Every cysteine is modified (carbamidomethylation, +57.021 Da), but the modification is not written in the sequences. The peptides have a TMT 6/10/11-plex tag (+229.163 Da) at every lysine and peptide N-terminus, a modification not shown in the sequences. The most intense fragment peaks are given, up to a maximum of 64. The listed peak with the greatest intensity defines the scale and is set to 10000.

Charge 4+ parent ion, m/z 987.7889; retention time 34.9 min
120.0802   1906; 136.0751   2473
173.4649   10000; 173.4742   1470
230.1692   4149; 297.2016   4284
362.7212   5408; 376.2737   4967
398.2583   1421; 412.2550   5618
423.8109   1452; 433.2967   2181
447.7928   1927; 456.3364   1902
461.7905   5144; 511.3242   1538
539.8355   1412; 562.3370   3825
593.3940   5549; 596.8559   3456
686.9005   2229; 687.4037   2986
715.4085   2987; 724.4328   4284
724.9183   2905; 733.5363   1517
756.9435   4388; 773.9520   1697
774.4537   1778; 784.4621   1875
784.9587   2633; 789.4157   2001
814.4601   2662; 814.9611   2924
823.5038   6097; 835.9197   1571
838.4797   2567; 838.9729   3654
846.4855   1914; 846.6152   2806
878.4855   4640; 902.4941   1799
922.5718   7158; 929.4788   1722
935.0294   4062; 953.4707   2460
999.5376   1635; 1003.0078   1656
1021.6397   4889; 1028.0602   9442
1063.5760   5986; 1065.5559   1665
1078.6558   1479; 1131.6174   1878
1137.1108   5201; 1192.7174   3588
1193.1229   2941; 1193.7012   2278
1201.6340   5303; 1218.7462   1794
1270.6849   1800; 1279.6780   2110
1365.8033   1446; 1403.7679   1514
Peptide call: LLHMVVVGGGPTGVEFAGELQDFFQEDIKK (confidence 0.99)
Elemental formula: C173[13C]12H290N39[15N]3O50S
Theoretical neutral mass: 3947.1475 Da
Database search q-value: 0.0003
From protein: NADH:ubiquinone reductase (non-electrogenic) (CTHT_0027180, G0S6X2)
Order not shown by the fragments: L1-L2, P11-T12, G13-V14, Q25-D27
Fragment ions: 1028.0602 -> y13++; 922.5718 -> b6; 823.5038 -> b5; 1063.5760 -> y14++; 412.2550 -> b5++; 593.3940 -> b3; 362.7212 -> b4++; 1201.6340 -> y16++; 1137.1108 -> y15++; 461.7905 -> b6++; 376.2737 -> y1; 1021.6397 -> b7; 878.4855 -> y10++; 756.9435 -> y8++; 297.2016 -> b3++; 724.4328 -> b4; 230.1692 -> intact tag; 935.0294 -> y11++; 596.8559 -> b10++; 715.4085 -> b13-H2O++; 687.4037 -> b12-H2O++ iso1; 1193.1229 -> y16-NH3++; 814.9611 -> y9++ iso1; 846.6152 -> y3; 814.4601 -> y9++; 838.4797 -> b15++; 686.9005 -> b12-H2O++; 1279.6780 -> y18++; 120.0802 -> F immonium; 456.3364 -> b2; 1270.6849 -> y18-H2O++; 1218.7462 -> y6; 774.4537 -> b14++ iso1; 773.9520 -> b14++; 999.5376 -> y12++; 511.3242 -> b7++; 733.5363 -> y2; 1078.6558 -> b8; 423.8109 -> y3++; 1365.8033 -> y7; 539.8355 -> b8++

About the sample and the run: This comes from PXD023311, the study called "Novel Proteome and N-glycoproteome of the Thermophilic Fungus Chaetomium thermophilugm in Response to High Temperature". The sample derives from Thermochaetoides thermophila. Sample details: strain: CGMCC 3.17990; material: mycelium; medium: CCM medium; time: 3 days growth; temperature: 30, 50 and 55 °C mixed in one TMT set; fraction: 11. Peptides were produced with trypsin as the protease. Measured on Q Exactive Plus (HCD).